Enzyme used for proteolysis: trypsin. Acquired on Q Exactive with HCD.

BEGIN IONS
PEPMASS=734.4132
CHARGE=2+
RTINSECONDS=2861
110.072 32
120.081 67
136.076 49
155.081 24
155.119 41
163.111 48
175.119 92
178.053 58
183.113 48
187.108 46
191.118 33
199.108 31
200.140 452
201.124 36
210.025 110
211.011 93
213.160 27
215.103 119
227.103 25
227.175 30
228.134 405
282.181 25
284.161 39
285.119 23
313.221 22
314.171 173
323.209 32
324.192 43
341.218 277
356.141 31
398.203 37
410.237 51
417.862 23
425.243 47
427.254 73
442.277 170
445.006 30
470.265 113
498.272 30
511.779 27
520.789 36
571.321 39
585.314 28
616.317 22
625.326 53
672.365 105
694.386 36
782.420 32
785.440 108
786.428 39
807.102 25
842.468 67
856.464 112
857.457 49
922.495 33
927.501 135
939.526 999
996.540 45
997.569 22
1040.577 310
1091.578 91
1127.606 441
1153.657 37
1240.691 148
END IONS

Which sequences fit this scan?
NLLSTPGITEPAVR
Assignment confidence: 0.99
Competing matches: nothing close

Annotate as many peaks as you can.
y1 (175.119), y4 (442.277), y5 (571.321), y6 (672.365), y8 (842.468), y9 (939.526), y9++ (470.265), y10 (1040.577), y10++ (520.789), y11 (1127.606), y12 (1240.691), b2 (228.134), b3 (341.218), y9-NH3 (922.495), y10-H2O++ (511.779), b3-H2O (323.209), b3-NH3 (324.192), b4-H2O (410.237), a2 (200.140), a3 (313.221), internal PG (155.081), internal LS-H2O (183.113), internal TP (199.108), internal LS (201.124), internal EP (227.103), internal LL (227.175)

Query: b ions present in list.
b2 and b3.

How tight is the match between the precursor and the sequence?
Error in ppm: +1.7 (calculated m/z 734.4119).